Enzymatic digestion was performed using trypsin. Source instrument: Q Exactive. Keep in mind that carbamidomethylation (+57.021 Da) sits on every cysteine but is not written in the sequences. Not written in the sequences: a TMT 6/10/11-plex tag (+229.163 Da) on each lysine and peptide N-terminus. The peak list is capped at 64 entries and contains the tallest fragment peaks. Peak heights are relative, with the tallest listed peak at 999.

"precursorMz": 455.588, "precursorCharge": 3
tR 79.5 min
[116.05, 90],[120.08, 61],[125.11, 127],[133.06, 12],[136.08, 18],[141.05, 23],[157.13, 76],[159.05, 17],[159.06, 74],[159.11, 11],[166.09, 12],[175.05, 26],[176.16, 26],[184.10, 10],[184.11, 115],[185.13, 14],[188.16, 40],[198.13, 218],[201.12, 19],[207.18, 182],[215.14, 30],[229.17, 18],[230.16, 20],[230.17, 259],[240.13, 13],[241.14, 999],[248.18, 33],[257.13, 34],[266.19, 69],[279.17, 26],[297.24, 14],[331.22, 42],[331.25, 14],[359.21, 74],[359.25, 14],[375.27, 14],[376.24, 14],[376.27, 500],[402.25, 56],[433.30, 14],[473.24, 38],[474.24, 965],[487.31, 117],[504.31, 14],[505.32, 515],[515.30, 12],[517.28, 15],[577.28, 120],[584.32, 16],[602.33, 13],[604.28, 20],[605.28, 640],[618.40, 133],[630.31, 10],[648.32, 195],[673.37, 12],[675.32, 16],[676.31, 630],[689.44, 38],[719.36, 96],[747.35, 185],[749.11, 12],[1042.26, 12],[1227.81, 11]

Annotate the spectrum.
376.27 -> y1 +K | 505.32 -> y2 +E | 618.40 -> y3 +L | 689.44 -> y4 +A | 359.21 -> b1 +E | 474.24 -> b2 +D | 605.28 -> b3 +M | 676.31 -> b4 +A | 747.35 -> b5 +A | 359.25 -> y1-NH3 | 487.31 -> y2-H2O | 331.22 -> a1 | 577.28 -> a3 | 648.32 -> a4 | 719.36 -> a5 | 157.13 -> internal AL-CO | 185.13 -> internal AL | 230.17 -> tag ion

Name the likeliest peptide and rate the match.
EDMAALEK
Est. probability: 0.99

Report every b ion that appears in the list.
b1, b2, b3, b4 and b5.